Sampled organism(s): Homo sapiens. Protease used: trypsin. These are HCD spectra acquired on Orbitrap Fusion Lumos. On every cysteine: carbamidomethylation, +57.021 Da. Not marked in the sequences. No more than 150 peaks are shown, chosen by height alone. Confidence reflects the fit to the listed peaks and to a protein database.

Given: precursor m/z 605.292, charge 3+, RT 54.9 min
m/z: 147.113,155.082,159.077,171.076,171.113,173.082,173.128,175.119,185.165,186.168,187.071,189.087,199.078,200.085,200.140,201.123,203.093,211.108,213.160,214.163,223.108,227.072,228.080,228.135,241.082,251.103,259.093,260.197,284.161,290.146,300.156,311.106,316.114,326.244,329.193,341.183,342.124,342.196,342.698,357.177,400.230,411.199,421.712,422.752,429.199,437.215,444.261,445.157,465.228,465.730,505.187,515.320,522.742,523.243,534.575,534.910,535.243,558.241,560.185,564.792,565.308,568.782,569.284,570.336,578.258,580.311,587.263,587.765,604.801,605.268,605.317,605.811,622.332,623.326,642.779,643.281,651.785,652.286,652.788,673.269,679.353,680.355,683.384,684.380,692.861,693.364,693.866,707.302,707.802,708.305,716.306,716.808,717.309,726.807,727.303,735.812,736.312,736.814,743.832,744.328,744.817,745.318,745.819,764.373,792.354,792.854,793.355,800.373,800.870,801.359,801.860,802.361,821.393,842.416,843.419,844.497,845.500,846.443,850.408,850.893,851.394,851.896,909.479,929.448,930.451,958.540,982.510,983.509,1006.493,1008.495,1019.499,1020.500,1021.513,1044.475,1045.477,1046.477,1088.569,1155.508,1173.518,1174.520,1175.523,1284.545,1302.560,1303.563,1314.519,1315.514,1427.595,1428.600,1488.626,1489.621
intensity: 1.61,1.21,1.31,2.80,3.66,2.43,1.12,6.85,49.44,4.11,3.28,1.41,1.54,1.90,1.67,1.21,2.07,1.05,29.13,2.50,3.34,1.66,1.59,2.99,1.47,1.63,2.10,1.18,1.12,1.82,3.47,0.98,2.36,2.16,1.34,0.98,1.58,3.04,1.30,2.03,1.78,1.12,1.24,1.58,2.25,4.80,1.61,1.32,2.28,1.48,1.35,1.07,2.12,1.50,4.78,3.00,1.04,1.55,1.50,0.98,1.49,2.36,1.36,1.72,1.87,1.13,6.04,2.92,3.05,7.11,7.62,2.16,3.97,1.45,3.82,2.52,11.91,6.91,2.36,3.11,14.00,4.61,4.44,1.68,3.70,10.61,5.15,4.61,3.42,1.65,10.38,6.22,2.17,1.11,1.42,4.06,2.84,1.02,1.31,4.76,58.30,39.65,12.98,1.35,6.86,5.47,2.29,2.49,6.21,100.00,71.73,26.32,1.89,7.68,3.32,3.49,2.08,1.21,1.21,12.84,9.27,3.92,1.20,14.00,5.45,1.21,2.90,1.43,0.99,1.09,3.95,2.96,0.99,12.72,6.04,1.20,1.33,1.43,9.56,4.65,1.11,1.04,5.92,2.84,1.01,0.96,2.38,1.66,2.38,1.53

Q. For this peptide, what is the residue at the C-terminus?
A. R (arginine).

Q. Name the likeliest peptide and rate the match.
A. IVLGQ(+0.98)EQ(+0.98)DSYGGKFDR
Confidence in the match: 99%
Could also be: none

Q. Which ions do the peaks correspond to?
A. 159.077 internal-GQ(+0.98)-CO, 171.113 internal-LG, 175.119 y1+, 185.165 a2+, 186.168 a2+ isotope, 187.071 internal-GQ(+0.98), 213.160 b2+, 214.163 b2+ isotope, 223.108 internal-SY-CO, 241.082 internal-Q(+0.98)E-H2O, 251.103 internal-SY, 259.093 internal-Q(+0.98)E, 290.146 y2+, 300.156 internal-LGQ(+0.98), 316.114 internal-GQ(+0.98)E, 326.244 b3+, 421.712 y7++, 429.199 internal-LGQ(+0.98)E, 437.215 y3+, 445.157 internal-GQ(+0.98)EQ(+0.98), 465.228 y8++, 465.730 y8++ isotope, 522.742 y9++, 523.243 y9++ isotope, 534.575 y14+++, 534.910 y14+++ isotope, 535.243 y14+++ 2nd isotope, 565.308 y4+, 578.258 y10-H2O++, 587.263 y10++, 587.765 y10++ isotope, 622.332 y5+, 642.779 y11-H2O++, 643.281 y11-H2O++ isotope, 651.785 y11++, 652.286 y11++ isotope, 652.788 y11++ 2nd isotope, 679.353 y6+, 680.355 y6+ isotope, 707.302 y12-H2O++, 707.802 y12-H2O++ isotope, 708.305 y12-H2O++ 2nd isotope, 716.306 y12++, 716.808 y12++ isotope, 717.309 y12++ 2nd isotope, 735.812 y13-H2O++, 736.312 y13-H2O++ isotope, 736.814 y13-H2O++ 2nd isotope, 744.817 y13++, 745.318 y13++ isotope, 745.819 y13++ 2nd isotope, 792.354 y14-H2O++, 792.854 y14-H2O++ isotope, 793.355 y14-H2O++ 2nd isotope, 801.359 y14++, 801.860 y14++ isotope, 802.361 y14++ 2nd isotope, 842.416 y7+, 843.419 y7+ isotope, 850.893 y15++, 851.394 y15++ isotope, 851.896 y15++ 2nd isotope, 929.448 y8+, 930.451 y8+ isotope, 1044.475 y9+, 1045.477 y9+ isotope, 1046.477 y9+ 2nd isotope, 1155.508 y10-H2O+, 1173.518 y10+, 1174.520 y10+ isotope, 1175.523 y10+ 2nd isotope, 1284.545 y11-H2O+, 1302.560 y11+, 1303.563 y11+ isotope, 1488.626 y13+, 1489.621 y13+ isotope